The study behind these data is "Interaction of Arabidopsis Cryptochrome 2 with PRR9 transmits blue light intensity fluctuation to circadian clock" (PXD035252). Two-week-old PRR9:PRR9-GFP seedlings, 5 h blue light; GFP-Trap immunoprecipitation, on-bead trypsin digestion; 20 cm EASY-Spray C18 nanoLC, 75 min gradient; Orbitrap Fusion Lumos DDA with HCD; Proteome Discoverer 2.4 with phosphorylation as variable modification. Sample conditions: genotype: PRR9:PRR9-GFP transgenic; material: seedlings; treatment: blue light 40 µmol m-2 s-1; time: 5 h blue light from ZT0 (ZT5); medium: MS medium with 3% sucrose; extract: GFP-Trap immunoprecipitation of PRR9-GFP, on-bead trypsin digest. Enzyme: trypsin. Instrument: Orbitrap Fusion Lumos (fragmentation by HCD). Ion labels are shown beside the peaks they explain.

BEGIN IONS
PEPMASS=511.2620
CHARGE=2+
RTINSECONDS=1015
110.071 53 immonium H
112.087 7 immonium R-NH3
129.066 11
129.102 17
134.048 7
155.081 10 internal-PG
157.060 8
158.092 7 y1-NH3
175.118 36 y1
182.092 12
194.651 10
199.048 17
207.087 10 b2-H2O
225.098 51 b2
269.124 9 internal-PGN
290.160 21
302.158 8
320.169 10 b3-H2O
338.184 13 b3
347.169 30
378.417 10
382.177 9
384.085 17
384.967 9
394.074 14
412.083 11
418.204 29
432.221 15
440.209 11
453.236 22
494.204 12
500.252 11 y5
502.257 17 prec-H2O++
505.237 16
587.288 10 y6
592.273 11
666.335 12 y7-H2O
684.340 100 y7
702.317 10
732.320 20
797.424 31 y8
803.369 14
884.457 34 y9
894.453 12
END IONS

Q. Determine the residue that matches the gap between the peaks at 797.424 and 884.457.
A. Gap: 87.033 | Match: serine (S) | Residue mass: 87.032

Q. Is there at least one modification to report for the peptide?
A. No, nothing to report.

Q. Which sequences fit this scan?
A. HSLPSPGNGR
Match confidence: very high

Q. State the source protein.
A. Protein IQ-DOMAIN 31 (IQD31, Q8L4D8), residues 535 to 544; number of other genes with the same peptide: 3.

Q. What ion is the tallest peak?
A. m/z 684.340 is labelled y7, which refers to the last 7 residues (PSPGNGR), charge 1+.

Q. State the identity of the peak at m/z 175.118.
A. m/z 175.118 is due to y1, that is, the last residue (R), charge 1+.

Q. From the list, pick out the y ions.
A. y1, y5, y6, y7, y8 and y9.